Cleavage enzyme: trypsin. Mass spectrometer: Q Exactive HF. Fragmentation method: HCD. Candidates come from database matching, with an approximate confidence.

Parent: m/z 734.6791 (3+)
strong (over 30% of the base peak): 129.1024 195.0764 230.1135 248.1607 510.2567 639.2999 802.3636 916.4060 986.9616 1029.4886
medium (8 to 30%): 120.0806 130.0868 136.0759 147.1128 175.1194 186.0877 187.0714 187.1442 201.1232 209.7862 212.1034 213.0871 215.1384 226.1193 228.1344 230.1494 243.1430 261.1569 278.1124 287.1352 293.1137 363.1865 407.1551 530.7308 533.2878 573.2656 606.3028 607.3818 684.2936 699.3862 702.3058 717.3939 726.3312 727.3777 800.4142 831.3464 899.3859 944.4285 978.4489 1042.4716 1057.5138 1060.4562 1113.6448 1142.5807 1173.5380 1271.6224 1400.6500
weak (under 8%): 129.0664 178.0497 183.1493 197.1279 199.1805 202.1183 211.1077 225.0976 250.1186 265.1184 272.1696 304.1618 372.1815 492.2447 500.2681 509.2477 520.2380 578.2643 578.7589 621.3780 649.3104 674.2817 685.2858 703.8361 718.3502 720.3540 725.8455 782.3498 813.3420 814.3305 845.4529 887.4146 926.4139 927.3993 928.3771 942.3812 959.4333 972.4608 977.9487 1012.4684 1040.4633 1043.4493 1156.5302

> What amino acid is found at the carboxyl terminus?
It is lysine (K).

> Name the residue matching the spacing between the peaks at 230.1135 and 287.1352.
Observed 57.0217, residue mass 57.0215, matched to glycine (G).

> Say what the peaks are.
147.1128 is y1; 248.1607 is y2; 363.1865 is y3; 510.2567 is y4; 639.2999 is y5; 916.4060 is y7; 1029.4886 is y8; 1142.5807 is y9; 1271.6224 is y10; 986.9616 is y17++; 230.1135 is b2; 287.1352 is b3; 802.3636 is b8; 1060.4562 is b10; 530.7308 is b10++; 1173.5380 is b11; 129.1024 is y1-H2O; 130.0868 is y1-NH3; 230.1494 is y2-H2O; 492.2447 is y4-H2O; 899.3859 is y7-NH3; 1012.4684 is y8-NH3; 978.4489 is y17-NH3++; 1042.4716 is y18-NH3++; 212.1034 is b2-H2O; 213.0871 is b2-NH3; 578.2643 is b11-H2O++; 578.7589 is b11-NH3++; 202.1183 is a2; 186.0877 is internal QG; 187.0714 is internal GE; 228.1344 is internal IN; 243.1430 is internal NK; 250.1186 is internal NY-CO; 265.1184 is internal YE-CO; 278.1124 is internal NY; 293.1137 is internal YE; 407.1551 is internal NYE; 500.2681 is internal KEEI; 520.2380 is internal INYE; 120.0806 is immonium F; 136.0759 is immonium Y

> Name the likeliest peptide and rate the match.
TQGSGENKEEIINYEFDTK - 99%